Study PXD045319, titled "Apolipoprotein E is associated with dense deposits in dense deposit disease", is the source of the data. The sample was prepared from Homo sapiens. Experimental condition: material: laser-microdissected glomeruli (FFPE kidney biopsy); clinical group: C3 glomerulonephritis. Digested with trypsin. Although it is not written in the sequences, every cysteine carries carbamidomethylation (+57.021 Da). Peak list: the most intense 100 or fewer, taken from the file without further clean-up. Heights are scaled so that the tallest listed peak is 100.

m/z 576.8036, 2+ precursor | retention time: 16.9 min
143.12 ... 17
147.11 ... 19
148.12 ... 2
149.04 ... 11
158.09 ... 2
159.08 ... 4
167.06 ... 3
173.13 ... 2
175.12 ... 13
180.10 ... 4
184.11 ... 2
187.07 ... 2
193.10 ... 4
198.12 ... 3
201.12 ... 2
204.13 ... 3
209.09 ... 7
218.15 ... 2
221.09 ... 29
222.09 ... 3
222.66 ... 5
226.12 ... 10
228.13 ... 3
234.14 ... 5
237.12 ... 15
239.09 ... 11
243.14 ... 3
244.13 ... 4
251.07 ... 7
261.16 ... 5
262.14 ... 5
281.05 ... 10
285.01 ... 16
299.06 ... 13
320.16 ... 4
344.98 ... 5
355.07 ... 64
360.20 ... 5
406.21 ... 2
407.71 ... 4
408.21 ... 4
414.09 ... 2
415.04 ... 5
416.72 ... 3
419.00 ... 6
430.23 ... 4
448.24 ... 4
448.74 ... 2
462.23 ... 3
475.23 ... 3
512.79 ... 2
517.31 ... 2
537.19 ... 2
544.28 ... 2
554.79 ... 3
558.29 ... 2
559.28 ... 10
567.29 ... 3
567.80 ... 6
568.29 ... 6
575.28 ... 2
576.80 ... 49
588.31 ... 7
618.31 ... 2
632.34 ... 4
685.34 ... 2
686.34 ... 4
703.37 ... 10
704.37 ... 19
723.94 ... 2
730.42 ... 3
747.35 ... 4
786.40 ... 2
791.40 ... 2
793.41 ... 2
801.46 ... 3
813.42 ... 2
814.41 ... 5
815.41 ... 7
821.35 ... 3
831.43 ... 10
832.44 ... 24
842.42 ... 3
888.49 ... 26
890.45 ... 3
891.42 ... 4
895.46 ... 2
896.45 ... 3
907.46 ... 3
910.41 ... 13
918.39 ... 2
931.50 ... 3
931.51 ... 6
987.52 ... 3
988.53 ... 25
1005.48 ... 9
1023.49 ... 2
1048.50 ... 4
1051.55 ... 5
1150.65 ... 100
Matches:
  TYSAK[Methyl]LDNAR - low
Precursor neutral mass: 1151.593 Da
Peak identities: 158.09: y1-NH3+ | 175.12: y1+ | 237.12: a2+ | 360.20: y3+ | 475.23: y4+ | 567.80: precursor-H2O++ | 568.29: precursor-NH3++ | 576.80: precursor++ | 588.31: y5+ | 730.42: y6+ | 793.41: b7+ | 801.46: y7+ | 888.49: y8+ | 907.46: b8+ | 1051.55: y9+